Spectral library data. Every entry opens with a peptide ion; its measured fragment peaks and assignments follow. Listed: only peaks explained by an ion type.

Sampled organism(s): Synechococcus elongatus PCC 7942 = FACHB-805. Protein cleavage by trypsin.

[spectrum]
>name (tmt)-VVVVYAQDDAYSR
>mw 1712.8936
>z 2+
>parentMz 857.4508
Peak m/z	Abund	assignment
136.076	0.22	Imm-Y
158.093	0.06	y1-NH3
175.119	0.39	y1
200.103	0.04	internal-AQ
230.170	1.00	tag ion
245.124	0.10	y2-NH3
262.151	0.07	y2
301.244	0.36	a1
329.239	0.59	b1
400.311	0.07	a2
428.307	0.46	b2
430.157	0.07	internal-AQDD
496.252	0.46	y4
499.380	0.06	a3
527.376	0.44	b3
611.278	0.26	y5
626.444	0.33	b4
726.306	0.04	y6
789.507	0.14	b5
860.544	0.06	b6
925.401	0.09	y8
1088.464	0.13	y9
1187.535	0.14	y10
1188.534	0.15	y10 M+1
1218.658	0.06	b9
1286.604	0.14	y11
1287.605	0.17	y11 M+1
1385.674	0.15	y12
1386.675	0.24	y12 M+1
Probability correct: 0.99

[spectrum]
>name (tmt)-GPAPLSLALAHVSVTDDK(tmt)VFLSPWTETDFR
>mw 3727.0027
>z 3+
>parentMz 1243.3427
Peak m/z	Abund	assignment
110.072	0.28	Imm-H
175.119	0.25	y1
230.170	0.60	tag ion
287.192	0.17	b1
322.188	1.00	y2
427.287	0.17	a3
455.282	0.28	b3
538.262	0.08	y4
629.379	0.09	b11^2
637.423	0.06	a5
665.418	0.12	b5
678.915	0.05	b12^2
713.425	0.08	b13-H2O^2
752.451	0.14	b6
768.353	0.05	y6
865.534	0.11	b7
928.002	0.18	y13^2
936.572	0.23	b8
985.516	0.08	y14^2
1049.656	0.21	b9
1051.485	0.20	y8
1116.145	0.09	b18^2
1120.693	0.37	b10
1138.517	0.16	y9
1165.679	0.08	b19^2
1186.605	0.05	y18^2
1237.673	0.08	precursor-NH3^3
1251.601	0.09	y10
1257.753	0.12	b11
1356.823	0.08	b12
1398.670	0.16	y11
1497.738	0.07	y12
1703.924	0.07	b28^2
1758.995	0.06	b16
1854.998	0.09	y13
1874.024	0.09	b17
1970.028	0.06	y14
2186.100	0.06	y16
2372.205	0.10	y18
Probability correct: 0.99

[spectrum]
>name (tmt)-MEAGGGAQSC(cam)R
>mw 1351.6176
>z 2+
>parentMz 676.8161
Peak m/z	Abund	assignment
112.087	0.07	Imm-R-NH3
133.043	0.11	Imm-C(cam)
158.093	0.12	y1-NH3
175.119	0.22	y1
230.170	1.00	tag ion
318.123	0.16	y2-NH3
333.216	0.27	a1
335.150	0.06	y2
361.210	0.23	b1
405.155	0.15	y3-NH3
422.181	0.05	y3
462.257	0.11	a2
490.254	0.33	b2
561.291	0.12	b3
618.313	0.10	b4
667.812	0.07	precursor-H2O^2
732.354	0.28	b6
735.320	0.06	y7
775.396	0.12	a7
792.343	0.17	y8
803.392	0.32	b7
863.379	0.30	y9
903.457	0.07	a8
931.451	0.16	b8
992.422	0.34	y10
1018.478	0.06	b9
Probability correct: 0.99